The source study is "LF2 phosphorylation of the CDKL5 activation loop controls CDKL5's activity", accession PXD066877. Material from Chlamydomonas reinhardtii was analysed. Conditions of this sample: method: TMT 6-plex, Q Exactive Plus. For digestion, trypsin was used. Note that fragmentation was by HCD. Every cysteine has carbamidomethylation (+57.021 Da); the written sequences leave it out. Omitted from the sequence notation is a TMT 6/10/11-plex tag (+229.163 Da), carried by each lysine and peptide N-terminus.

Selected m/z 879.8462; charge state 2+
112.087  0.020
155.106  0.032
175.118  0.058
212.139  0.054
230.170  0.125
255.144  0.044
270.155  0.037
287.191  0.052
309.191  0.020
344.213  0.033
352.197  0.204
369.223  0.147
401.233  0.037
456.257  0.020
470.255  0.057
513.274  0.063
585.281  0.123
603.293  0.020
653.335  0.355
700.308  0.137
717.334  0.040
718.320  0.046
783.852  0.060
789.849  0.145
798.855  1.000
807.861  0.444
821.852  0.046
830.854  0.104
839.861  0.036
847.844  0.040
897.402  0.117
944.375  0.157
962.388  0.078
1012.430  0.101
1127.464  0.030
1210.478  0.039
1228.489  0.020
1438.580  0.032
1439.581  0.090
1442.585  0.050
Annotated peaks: 112.087: imm R-NH3; 175.118: y1; 230.170: whole tag; 255.144: y2-NH3; 287.191: b1; 344.213: b2; 352.197: y3-NH3; 369.223: y3; 401.233: b3; 456.257: y4; 470.255: b4-H3PO4; 513.274: y5; 585.281: b5-H3PO4; 653.335: y7-CH4SO; 700.308: b6-H3PO4; 717.334: y7; 830.854: p-H3PO4²⁺; 847.844: p-CH4SO²⁺; 897.402: y9-CH4SO; 944.375: b8-H3PO4; 1012.430: y10-CH4SO
Matches:
- GGGS[Phospho]DDEDGM[Oxidation]GSPPR 0.99
Formula: C62[13C]4H105N19[15N]O32PS | Precursor mass error: +0.7 ppm | Share of listed intensity explained: 47% | Bonds covered: 8 of 14 | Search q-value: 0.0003 | Organism: Chlamydomonas reinhardtii | Measured neutral mass: 1757.678 Da | Order not shown by the fragments: S4-D8, G9-M10